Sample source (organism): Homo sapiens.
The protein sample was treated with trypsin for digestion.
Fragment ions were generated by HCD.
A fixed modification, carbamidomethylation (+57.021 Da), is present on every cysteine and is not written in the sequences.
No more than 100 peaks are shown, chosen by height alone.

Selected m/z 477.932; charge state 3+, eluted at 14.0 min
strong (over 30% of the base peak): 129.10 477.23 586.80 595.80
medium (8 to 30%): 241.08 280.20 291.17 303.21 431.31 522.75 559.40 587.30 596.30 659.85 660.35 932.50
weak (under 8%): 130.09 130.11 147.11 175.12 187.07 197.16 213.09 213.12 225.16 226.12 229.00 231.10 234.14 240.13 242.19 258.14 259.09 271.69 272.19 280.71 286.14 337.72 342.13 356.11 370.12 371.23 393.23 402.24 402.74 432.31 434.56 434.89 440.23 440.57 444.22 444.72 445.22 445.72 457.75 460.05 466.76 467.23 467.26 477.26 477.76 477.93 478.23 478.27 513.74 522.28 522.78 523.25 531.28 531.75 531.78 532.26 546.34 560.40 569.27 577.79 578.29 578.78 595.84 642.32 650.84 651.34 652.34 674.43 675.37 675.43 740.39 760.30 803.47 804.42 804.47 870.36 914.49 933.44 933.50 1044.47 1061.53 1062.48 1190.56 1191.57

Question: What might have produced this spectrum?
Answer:
#1 LKEEEEDKKRK (99%)

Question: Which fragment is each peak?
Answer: y1-18 (129.10); y9(2+) (595.80); y9-18(2+) (586.80); y10(2+) (659.85); y9(2+) M+1 (596.30); y9-18(2+) M+1 (587.30); y3 (431.31); y4(2+) (280.20); y10(2+) M+1 (660.35); y4 (559.40); y2 (303.21); int EE-18 (241.08); y8-18(2+) (522.28); int EE-28 (231.10); int EE (259.09); y8(2+) (531.28); y5 (674.43); y10(3+) (440.23); y1 (147.11); y6 (803.47); y4-17(2+) (271.69); y10-18(2+) (650.84); y10-18(2+) M+1 (651.34); b2 (242.19); y5(2+) (337.72); prec(3+) (477.93); y6-18(2+) (393.23); y7(2+) (466.76); y7-18(2+) (457.75); y10(3+) M+1 (440.57); y8(2+) M+1 (531.78); y6(2+) (402.24); y4(2+) M+1 (280.71); y1-18 M+1 (130.11); b3 (371.23); y1-17 (130.09); prec(3+) M+1 (478.27); int KE-18 (240.13); y5 M+1 (675.43); y4-17(2+) M+1 (272.19); y3 M+1 (432.31); y6 M+1 (804.47); b2-17 (225.16); int KE (258.14); y7(2+) M+1 (467.26); y8-18(2+) M+1 (522.78); y6(2+) M+1 (402.74)